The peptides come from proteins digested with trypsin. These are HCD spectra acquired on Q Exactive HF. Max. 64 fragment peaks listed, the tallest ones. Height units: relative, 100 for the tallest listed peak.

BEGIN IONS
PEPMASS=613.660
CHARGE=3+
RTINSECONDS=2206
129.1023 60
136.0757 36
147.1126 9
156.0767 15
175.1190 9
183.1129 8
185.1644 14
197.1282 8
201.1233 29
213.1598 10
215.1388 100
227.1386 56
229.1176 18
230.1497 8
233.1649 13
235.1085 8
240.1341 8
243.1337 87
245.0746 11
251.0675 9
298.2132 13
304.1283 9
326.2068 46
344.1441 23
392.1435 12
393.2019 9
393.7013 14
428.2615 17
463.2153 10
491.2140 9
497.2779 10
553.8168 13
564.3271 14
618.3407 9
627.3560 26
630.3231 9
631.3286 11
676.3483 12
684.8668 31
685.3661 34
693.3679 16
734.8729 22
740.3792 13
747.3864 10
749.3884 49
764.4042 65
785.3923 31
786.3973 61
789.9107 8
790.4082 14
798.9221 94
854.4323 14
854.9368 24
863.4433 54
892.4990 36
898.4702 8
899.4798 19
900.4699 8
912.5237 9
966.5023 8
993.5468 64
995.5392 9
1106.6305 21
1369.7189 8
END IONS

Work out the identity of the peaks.
129.1023 -> y1-H2O, 147.1126 -> y1, 201.1233 -> internal EV-CO, 215.1388 -> a2, 229.1176 -> internal EV, 230.1497 -> internal TK, 243.1337 -> b2, 245.0746 -> internal ED, 344.1441 -> internal VED, 392.1435 -> internal EDF, 491.2140 -> internal VEDF, 497.2779 -> y8^2+, 553.8168 -> y9^2+, 564.3271 -> y4, 627.3560 -> y10^2+, 684.8668 -> y11^2+, 685.3661 -> y11^2+ 13C, 693.3679 -> y5, 740.3792 -> y12-H2O^2+, 749.3884 -> y12^2+, 764.4042 -> y6, 789.9107 -> y13-H2O^2+, 790.4082 -> y13-NH3^2+, 798.9221 -> y13^2+, 854.4323 -> y14-H2O^2+, 854.9368 -> y14-NH3^2+, 863.4433 -> y14^2+, 892.4990 -> y7, 993.5468 -> y8, 1106.6305 -> y9

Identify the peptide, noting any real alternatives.
* IEVEDFLTKAENFRK - 99%

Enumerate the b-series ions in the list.
b2.

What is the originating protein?
Uncharacterized protein (pdam_00002946, A0A3M6U8U5, Pocillopora damicornis), residues 77 to 91.

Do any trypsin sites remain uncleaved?
The sequence shows 2: after K9 and R14.

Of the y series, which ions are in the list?
y1, y4, y5, y6, y7, y8, y9, y10, y11, y12, y13 and y14.